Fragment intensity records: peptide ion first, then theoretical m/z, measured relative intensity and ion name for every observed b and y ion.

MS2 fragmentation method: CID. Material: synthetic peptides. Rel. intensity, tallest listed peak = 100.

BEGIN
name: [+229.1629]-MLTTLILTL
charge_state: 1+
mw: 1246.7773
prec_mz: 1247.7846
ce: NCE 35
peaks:
- 361.211 | 2.0 <b1>
- 474.295 | 4.0 <b2>
- 575.342 | 7.0 <b3>
- 676.390 | 17.0 <b4>
- 789.474 | 49.0 <b5>
- 902.558 | 100.0 <b6>
- 1015.642 | 100.0 <b7>
- 1116.690 | 97.0 <b8>
END

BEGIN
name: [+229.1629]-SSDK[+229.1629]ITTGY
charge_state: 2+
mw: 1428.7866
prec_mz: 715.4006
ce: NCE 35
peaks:
- 239.103 | 1.0 <y2>
- 317.202 | 6.0 <b1>
- 404.234 | 4.0 <b2>
- 438.763 | 25.0 <b4^2>
- 441.198 | 1.0 <y4>
- 495.305 | 38.0 <b5^2>
- 519.261 | 100.0 <b3>
- 545.829 | 48.0 <b6^2>
- 554.282 | 2.0 <y5>
- 596.353 | 48.0 <b7^2>
- 624.864 | 51.0 <b8^2>
- 876.519 | 5.0 <b4>
- 911.540 | 91.0 <y6>
- 989.603 | 7.0 <b5>
- 1026.567 | 5.0 <y7>
- 1090.651 | 3.0 <b6>
- 1113.599 | 11.0 <y8>
END

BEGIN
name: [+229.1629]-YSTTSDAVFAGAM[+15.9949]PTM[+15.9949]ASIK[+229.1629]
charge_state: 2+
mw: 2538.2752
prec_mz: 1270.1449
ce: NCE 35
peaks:
- 376.276 | 5.8 <y1>
- 393.234 | 2.9 <b1>
- 480.266 | 2.9 <b2>
- 489.360 | 7.2 <y2>
- 576.392 | 7.2 <y3>
- 581.313 | 2.9 <b3>
- 647.429 | 7.2 <y4>
- 682.361 | 7.2 <b4>
- 769.393 | 4.3 <b5>
- 794.464 | 5.8 <y5>
- 828.439 | 2.9 <y14^2>
- 884.420 | 100.0 <b6>
- 895.512 | 2.9 <y6>
- 929.468 | 11.6 <y16^2>
- 955.457 | 29.0 <b7>
- 992.565 | 52.2 <y7>
- 1054.525 | 84.1 <b8>
- 1139.600 | 27.5 <y8>
- 1201.594 | 75.3 <b9>
- 1210.637 | 17.4 <y9>
- 1272.631 | 11.6 <b10>
- 1329.652 | 8.7 <b11>
- 1338.696 | 23.2 <y11>
- 1400.690 | 42.0 <b12>
- 1485.764 | 36.2 <y12>
- 1547.725 | 46.4 <b13>
- 1584.833 | 7.2 <y13>
- 1655.870 | 37.7 <y14>
- 1745.825 | 1.4 <b15>
- 1770.897 | 4.3 <y15>
- 1857.929 | 2.9 <y16>
- 1892.861 | 4.3 <b16>
- 1963.898 | 4.3 <b17>
END

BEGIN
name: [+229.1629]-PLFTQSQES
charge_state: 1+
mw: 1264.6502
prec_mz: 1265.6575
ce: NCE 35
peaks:
- 440.307 | 13.0 <b2>
- 587.375 | 25.0 <b3>
- 688.423 | 18.0 <b4>
- 816.482 | 35.0 <b5>
- 903.514 | 23.0 <b6>
- 1031.572 | 38.0 <b7>
- 1160.615 | 100.0 <b8>
END

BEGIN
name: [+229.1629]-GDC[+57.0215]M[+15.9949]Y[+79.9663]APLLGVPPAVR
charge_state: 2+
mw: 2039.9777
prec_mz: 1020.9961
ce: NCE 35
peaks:
- 402.219 | 21.0 <b2>
- 442.277 | 3.0 <y4>
- 539.330 | 100.0 <y5>
- 545.343 | 2.0 <y11^2>
- 562.249 | 4.0 <b3>
- 638.398 | 5.0 <y6>
- 695.420 | 23.0 <y7>
- 709.285 | 1.0 <b4>
- 740.375 | 1.0 <y13^2>
- 808.504 | 19.0 <y8>
- 921.588 | 2.0 <y9>
- 952.314 | 6.0 <b5>
- 1023.351 | 2.0 <b6>
- 1089.678 | 9.0 <y11>
- 1233.488 | 11.0 <b8>
- 1332.708 | 4.0 <y12>
- 1346.572 | 13.0 <b9>
- 1403.594 | 6.0 <b10>
- 1479.743 | 2.0 <y13>
- 1502.662 | 62.0 <b11>
- 1599.715 | 1.0 <b12>
- 1639.774 | 4.0 <y14>
- 1866.873 | 5.0 <b15>
END

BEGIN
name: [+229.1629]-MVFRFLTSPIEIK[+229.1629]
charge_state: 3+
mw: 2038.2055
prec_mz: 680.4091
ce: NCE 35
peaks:
- 361.211 | 11.0 <b1>
- 376.276 | 46.0 <y1>
- 382.228 | 16.0 <b4^2>
- 414.773 | 12.0 <y5^2>
- 455.762 | 6.0 <b5^2>
- 458.289 | 1.0 <y6^2>
- 460.279 | 13.0 <b2>
- 489.360 | 61.0 <y2>
- 512.304 | 8.0 <b6^2>
- 562.828 | 14.0 <b7^2>
- 606.344 | 34.0 <b8^2>
- 607.348 | 15.0 <b3>
- 618.402 | 54.0 <y3>
- 638.889 | 3.0 <y9^2>
- 654.870 | 12.0 <b9^2>
- 711.412 | 24.0 <b10^2>
- 716.940 | 3.0 <y10^2>
- 731.486 | 17.0 <y4>
- 763.449 | 5.0 <b4>
- 775.934 | 100.0 <b11^2>
- 790.474 | 20.0 <y11^2>
- 828.539 | 61.0 <y5>
- 832.476 | 33.0 <b12^2>
- 840.008 | 21.0 <y12^2>
- 910.517 | 2.0 <b5>
- 915.571 | 19.0 <y6>
- 1016.619 | 9.0 <y7>
- 1023.601 | 4.0 <b6>
- 1124.649 | 5.0 <b7>
- 1129.703 | 5.0 <y8>
- 1211.681 | 9.0 <b8>
- 1276.771 | 5.0 <y9>
- 1421.818 | 4.0 <b10>
- 1550.860 | 3.0 <b11>
- 1663.944 | 2.0 <b12>
END

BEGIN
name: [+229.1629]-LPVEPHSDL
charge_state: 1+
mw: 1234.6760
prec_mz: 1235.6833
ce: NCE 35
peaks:
- 343.254 | 1.0 <b1>
- 440.307 | 2.0 <b2>
- 471.220 | 4.0 <y4>
- 539.375 | 13.0 <b3>
- 568.273 | 36.0 <y5>
- 668.418 | 98.0 <b4>
- 697.315 | 4.0 <y6>
- 765.471 | 3.0 <b5>
- 893.436 | 100.0 <y8>
- 902.530 | 17.0 <b6>
- 989.562 | 13.0 <b7>
- 1104.589 | 80.0 <b8>
END

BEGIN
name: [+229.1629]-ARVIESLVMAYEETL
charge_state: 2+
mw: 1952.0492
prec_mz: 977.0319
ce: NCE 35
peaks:
- 301.207 | 11.0 <b1>
- 457.308 | 3.0 <b2>
- 491.235 | 3.0 <y4>
- 499.813 | 6.0 <b7^2>
- 549.348 | 16.0 <b8^2>
- 556.377 | 3.0 <b3>
- 614.868 | 26.0 <b9^2>
- 650.386 | 55.0 <b10^2>
- 654.298 | 4.0 <y5>
- 669.461 | 4.0 <b4>
- 725.335 | 3.0 <y6>
- 731.918 | 20.0 <b11^2>
- 796.439 | 58.0 <b12^2>
- 798.503 | 13.0 <b5>
- 856.376 | 5.0 <y7>
- 860.961 | 98.0 <b13^2>
- 885.536 | 12.0 <b6>
- 911.485 | 100.0 <b14^2>
- 955.444 | 19.0 <y8>
- 998.620 | 10.0 <b7>
- 1068.528 | 6.0 <y9>
- 1097.688 | 25.0 <b8>
- 1228.729 | 22.0 <b9>
- 1284.603 | 2.0 <y11>
- 1299.766 | 27.0 <b10>
- 1462.829 | 11.0 <b11>
- 1591.872 | 7.0 <b12>
- 1652.856 | 3.0 <y14>
- 1720.914 | 2.0 <b13>
END

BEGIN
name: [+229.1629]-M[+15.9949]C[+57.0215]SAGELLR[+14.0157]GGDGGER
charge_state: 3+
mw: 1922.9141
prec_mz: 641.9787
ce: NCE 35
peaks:
- 377.206 | 3.0 <b1>
- 409.199 | 2.0 <y8^2>
- 418.204 | 79.0 <y4>
- 465.741 | 2.0 <y9^2>
- 522.283 | 23.0 <y10^2>
- 533.231 | 1.0 <y5>
- 537.236 | 1.0 <b2>
- 586.805 | 4.0 <y11^2>
- 590.253 | 5.0 <y6>
- 615.315 | 40.0 <y12^2>
- 624.268 | 8.0 <b3>
- 647.274 | 10.0 <y7>
- 650.834 | 2.0 <y13^2>
- 694.350 | 5.0 <y14^2>
- 695.305 | 3.0 <b4>
- 696.352 | 4.0 <b11^2>
- 752.327 | 1.0 <b5>
- 753.866 | 100.0 <b12^2>
- 774.365 | 8.0 <y15^2>
- 782.376 | 3.0 <b13^2>
- 810.887 | 3.0 <b14^2>
- 817.391 | 10.0 <y8>
- 875.409 | 29.0 <b15^2>
- 881.369 | 10.0 <b6>
- 930.475 | 4.0 <y9>
- 994.453 | 3.0 <b7>
- 1043.559 | 3.0 <y10>
- 1107.538 | 2.0 <b8>
END

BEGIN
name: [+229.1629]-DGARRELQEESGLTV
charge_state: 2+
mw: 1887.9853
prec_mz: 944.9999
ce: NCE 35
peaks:
- 345.197 | 3.0 <b1>
- 578.325 | 2.0 <b8^2>
- 629.357 | 2.0 <b4>
- 642.847 | 7.0 <b9^2>
- 707.368 | 9.0 <b10^2>
- 750.884 | 3.0 <b11^2>
- 772.905 | 100.0 <y14^2>
- 779.395 | 3.0 <b12^2>
- 785.458 | 3.0 <b5>
- 835.937 | 4.0 <b13^2>
- 886.460 | 18.0 <b14^2>
- 914.501 | 9.0 <b6>
- 1260.643 | 2.0 <y11>
- 1544.803 | 2.0 <y14>
END